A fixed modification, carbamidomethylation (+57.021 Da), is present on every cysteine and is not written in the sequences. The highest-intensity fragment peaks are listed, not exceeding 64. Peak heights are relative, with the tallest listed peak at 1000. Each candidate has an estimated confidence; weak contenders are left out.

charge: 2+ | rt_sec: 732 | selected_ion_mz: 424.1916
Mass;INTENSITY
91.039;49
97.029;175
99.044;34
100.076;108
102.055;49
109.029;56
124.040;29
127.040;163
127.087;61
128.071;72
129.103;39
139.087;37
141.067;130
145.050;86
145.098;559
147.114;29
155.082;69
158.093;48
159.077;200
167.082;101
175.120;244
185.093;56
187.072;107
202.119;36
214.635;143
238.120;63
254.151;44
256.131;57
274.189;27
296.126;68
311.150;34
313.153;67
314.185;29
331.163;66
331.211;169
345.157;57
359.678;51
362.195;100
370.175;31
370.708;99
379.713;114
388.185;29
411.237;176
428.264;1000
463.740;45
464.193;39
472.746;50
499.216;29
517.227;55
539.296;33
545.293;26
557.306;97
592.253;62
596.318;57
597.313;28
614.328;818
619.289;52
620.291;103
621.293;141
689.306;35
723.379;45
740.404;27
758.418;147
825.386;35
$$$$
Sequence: unassigned
Precursor neutral mass: 846.369 Da

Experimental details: Sampled organism(s): Homo sapiens. The proteins underwent trypsin digestion. Instrument and fragmentation method: Orbitrap Fusion Lumos, HCD.